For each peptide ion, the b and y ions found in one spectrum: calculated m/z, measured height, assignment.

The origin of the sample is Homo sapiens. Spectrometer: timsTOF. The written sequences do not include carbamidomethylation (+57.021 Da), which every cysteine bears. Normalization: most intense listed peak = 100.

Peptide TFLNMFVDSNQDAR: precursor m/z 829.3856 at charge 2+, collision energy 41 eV
246.1561  31.8 "y2"
249.1234  32.5 "b2"
362.2074  28.6 "b3"
476.2504  72.1 "b4"
489.2416  48.7 "y4"
603.2845  6.5 "y5"
607.2908  13.0 "b5"
690.3165  51.3 "y6"
805.3435  100.0 "y7"
904.4119  14.9 "y8"
1051.4803  39.0 "y9"
1182.5208  46.8 "y10"
1296.5637  25.3 "y11"
1297.5881  53.2 "b11"
1409.6478  18.8 "y12"

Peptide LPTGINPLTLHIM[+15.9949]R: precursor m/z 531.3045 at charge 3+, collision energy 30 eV
211.1441  67.8 "b2"
286.6523  100.0 "y4++"
312.1918  36.2 "b3"
369.2133  35.5 "b4"
435.2384  92.8 "y3"
482.2973  14.5 "b5"
498.7866  45.4 "y8++"
555.8080  38.2 "y9++"
572.2973  25.0 "y4"
596.3402  42.1 "b6"
685.3814  42.1 "y5"
691.3846  7.9 "y12++"
693.3930  23.7 "b7"
739.9110  50.6 "y13++"
786.4291  27.0 "y6"
899.5131  52.0 "y7"
996.5659  51.3 "y8"
1110.6089  29.0 "y9"

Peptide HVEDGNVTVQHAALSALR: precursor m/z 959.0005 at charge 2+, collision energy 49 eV
237.1346  18.4 "b2"
366.1772  76.3 "b3"
446.2722  61.9 "y4"
481.2041  41.5 "b4"
630.3933  30.3 "y6"
652.2686  33.5 "b6"
701.4304  52.0 "y7"
751.3369  100.0 "b7"
838.4894  53.3 "y8"
951.4531  27.6 "b9"
966.5479  39.5 "y9"
1065.6163  46.0 "y10"

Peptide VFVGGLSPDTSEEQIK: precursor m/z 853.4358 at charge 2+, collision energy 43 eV
247.1441  22.2 "b2"
260.1969  9.1 "y2"
346.2125  18.9 "b3"
388.2554  11.3 "y3"
403.2340  20.0 "b4"
460.2554  29.4 "b5"
517.2980  21.3 "y4"
573.3395  27.1 "b6"
646.3406  13.0 "y5"
660.3715  29.3 "b7"
733.3727  10.5 "y6"
834.4203  19.3 "y7"
949.4473  13.5 "y8"
973.4989  3.8 "b10"
1046.5000  100.0 "y9"
1133.5321  51.5 "y10"
1246.6161  6.4 "y11"
1303.6376  22.7 "y12"
1318.6161  8.8 "b13"
1360.6591  21.1 "y13"
1459.7275  11.4 "y14"

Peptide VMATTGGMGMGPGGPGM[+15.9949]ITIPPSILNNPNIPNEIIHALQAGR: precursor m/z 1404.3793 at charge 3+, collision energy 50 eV
504.2487  64.7 "b5"
561.2701  23.8 "b6"
659.8649  68.0 "y12++"
752.4162  40.2 "y7"
821.9548  44.3 "y15++"
992.5398  100.0 "y18++"
1049.0818  45.1 "y19++"
1141.1243  71.3 "y21++"
1189.6506  73.8 "y22++"
1205.5111  58.2 "b14"
1318.7227  68.8 "y12"
1642.9023  21.3 "y15"

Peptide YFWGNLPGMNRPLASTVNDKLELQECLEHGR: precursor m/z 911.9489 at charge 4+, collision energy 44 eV
311.1390  42.4 "b2"
369.1993  52.8 "y3"
497.2183  24.3 "b3"
498.2419  18.8 "y4"
554.2398  24.3 "b4"
571.2746  18.1 "y9++"
611.3260  25.7 "y5"
668.2827  22.2 "b5"
692.3379  100.0 "y11++"
717.3428  89.6 "b12++"
771.3566  42.4 "y6"
781.3668  37.5 "b6"
878.4196  57.6 "b7"
900.3992  38.2 "y7"
903.4432  30.6 "b16++"
920.4545  39.6 "y15++"
1028.4578  13.9 "y8"
1106.5549  26.4 "y19++"
1141.5419  20.8 "y9"
1188.1019  35.4 "b21++"
1270.5845  6.2 "y10"

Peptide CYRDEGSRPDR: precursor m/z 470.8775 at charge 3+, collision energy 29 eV
175.1190  69.9 "y1"
290.1459  80.1 "y2"
324.1013  45.9 "b2"
344.1803  51.0 "y6++"
387.1987  74.5 "y3"
391.1503  26.0 "b6++"
408.7016  45.4 "y7++"
466.2150  39.3 "y8++"
480.2024  16.3 "b3"
512.7169  100.0 "b8++"
595.2293  70.4 "b4"
618.7567  48.5 "b10++"
724.2719  17.3 "b5"
781.2933  32.6 "b6"
868.3254  28.6 "b7"

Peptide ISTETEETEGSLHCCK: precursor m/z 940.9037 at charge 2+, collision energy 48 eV
467.1741  15.7 "y3"
532.2613  72.5 "b5"
604.2330  35.4 "y4"
661.3039  38.6 "b6"
717.3171  63.8 "y5"
804.3491  45.7 "y6"
861.3705  100.0 "y7"
990.4131  55.1 "y8"
1020.4368  27.6 "b9"
1091.4608  41.7 "y9"
1349.5460  7.1 "y11"
1414.6333  66.9 "b13"
1579.6364  20.5 "y13"

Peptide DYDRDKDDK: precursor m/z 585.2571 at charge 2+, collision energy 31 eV
262.1397  57.8 "y2"
377.1667  100.0 "y3"
505.2617  54.2 "y4"
550.2256  55.4 "b4"
665.2526  72.3 "b5"
776.3897  39.8 "y6"
793.3475  57.8 "b6"
891.4166  45.8 "y7"
908.3745  83.2 "b7"
1023.4014  59.0 "b8"

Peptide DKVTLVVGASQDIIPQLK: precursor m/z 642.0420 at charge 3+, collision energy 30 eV
406.7475  29.2 "b8++"
442.2660  14.8 "b9++"
444.2453  20.6 "b4"
485.3082  100.0 "y4"
557.3293  33.2 "b5"
598.3923  28.7 "y5"
607.3248  22.0 "b12++"
634.8641  41.7 "y12++"
656.3978  39.9 "b6"
663.8668  36.3 "b13++"
711.4763  66.4 "y6"
755.4662  31.4 "b7"
812.4876  13.0 "b8"
826.5033  28.2 "y7"
840.9984  4.5 "y16++"
883.5247  25.6 "b9"
970.5568  23.3 "b10"
1041.5939  42.6 "y9"
1213.6423  14.4 "b12"

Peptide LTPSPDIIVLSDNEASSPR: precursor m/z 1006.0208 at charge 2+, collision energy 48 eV
272.1717  61.5 "y2"
359.2037  100.0 "y3"
399.2238  70.5 "b4"
446.2358  68.0 "y4"
496.2766  49.2 "b5"
517.2729  50.0 "y5"
611.3035  41.8 "b6"
646.3155  50.8 "y6"
724.3876  32.8 "b7"
760.3584  31.2 "y7"
837.4716  72.1 "b8"
875.3854  49.2 "y8"
936.5400  61.5 "b9"
962.4174  77.1 "y9"
1049.6241  29.5 "b10"
1075.5015  21.3 "y10"
1174.5698  82.0 "y11"
1400.7380  27.1 "y13"
1494.7686  35.3 "b14"